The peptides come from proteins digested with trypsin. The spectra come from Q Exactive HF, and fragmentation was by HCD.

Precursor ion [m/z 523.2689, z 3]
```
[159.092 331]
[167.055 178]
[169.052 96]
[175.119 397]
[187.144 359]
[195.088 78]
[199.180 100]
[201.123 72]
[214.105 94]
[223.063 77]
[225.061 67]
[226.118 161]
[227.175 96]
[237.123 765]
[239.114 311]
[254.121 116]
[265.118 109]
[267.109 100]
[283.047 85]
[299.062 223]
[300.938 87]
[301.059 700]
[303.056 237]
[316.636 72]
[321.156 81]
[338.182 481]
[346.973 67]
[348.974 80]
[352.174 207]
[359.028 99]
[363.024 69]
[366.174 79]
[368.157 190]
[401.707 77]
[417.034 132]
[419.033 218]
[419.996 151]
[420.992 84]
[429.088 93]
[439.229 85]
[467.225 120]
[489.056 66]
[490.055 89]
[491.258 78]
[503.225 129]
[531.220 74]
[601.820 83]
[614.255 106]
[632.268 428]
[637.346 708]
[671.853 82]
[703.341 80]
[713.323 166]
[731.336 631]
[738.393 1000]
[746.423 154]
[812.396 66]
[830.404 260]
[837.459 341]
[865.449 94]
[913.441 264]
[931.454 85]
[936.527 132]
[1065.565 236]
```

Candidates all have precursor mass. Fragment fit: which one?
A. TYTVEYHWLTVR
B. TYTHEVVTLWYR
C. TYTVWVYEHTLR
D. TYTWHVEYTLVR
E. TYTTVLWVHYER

Which one? B, TYTHEVVTLWYR.

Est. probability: 0.99
What each peak is: 175.119 is y(1) | 338.182 is y(2) | 637.346 is y(4) | 738.393 is y(5) | 837.459 is y(6) | 936.527 is y(7) | 1065.565 is y(8) | 601.820 is y(9)²⁺ | 265.118 is b(2) | 503.225 is b(4) | 632.268 is b(5) | 316.636 is b(5)²⁺ | 731.336 is b(6) | 366.174 is b(6)²⁺ | 830.404 is b(7) | 931.454 is b(8) | 321.156 is y(2)-NH3 | 254.121 is y(3)-NH3²⁺ | 614.255 is b(5)-H2O | 713.323 is b(6)-H2O | 812.396 is b(7)-H2O | 913.441 is b(8)-H2O | 237.123 is a(2) | 703.341 is a(6) | 201.123 is int. VT | 239.114 is int. TH | 267.109 is int. HE | 368.157 is int. THE | 467.225 is int. THEV | 531.220 is int. YTHE | 159.092 is Imm-W